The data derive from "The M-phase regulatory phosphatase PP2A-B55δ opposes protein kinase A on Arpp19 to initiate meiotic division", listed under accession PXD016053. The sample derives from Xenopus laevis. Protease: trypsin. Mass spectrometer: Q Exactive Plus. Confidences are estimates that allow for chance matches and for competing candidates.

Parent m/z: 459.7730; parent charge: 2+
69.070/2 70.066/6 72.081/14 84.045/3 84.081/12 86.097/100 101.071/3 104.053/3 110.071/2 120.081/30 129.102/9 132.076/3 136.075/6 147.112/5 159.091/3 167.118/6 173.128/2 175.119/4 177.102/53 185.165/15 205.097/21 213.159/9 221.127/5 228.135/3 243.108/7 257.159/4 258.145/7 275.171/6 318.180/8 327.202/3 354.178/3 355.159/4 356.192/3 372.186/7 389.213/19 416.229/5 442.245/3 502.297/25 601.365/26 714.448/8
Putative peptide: GFIVLNQK
Confidence in the match: uncertain
Not ruled out: GFIVINQK [uncertain]
I/L variants: identical fragment masses.
Precursor neutral mass: 917.531 Da
Annotated peaks (top candidate): immonium V at 72.081, immonium Q-NH3 at 84.045, immonium K-NH3 at 84.081, immonium L/I at 86.097, immonium Q at 101.071, immonium F at 120.081, y1-H2O at 129.102, y1 at 147.112, a2 at 177.102, int(IV-CO) at 185.165, b2 at 205.097, int(IV) at 213.159, int(LN) at 228.135, int(NQ) at 243.108, y2-H2O at 257.159, y2-NH3 at 258.145, y2 at 275.171, b3 at 318.180, int(VLN) at 327.202, int(LNQ) at 356.192, y3-NH3 at 372.186, y3 at 389.213, y4 at 502.297, y5 at 601.365, y6 at 714.448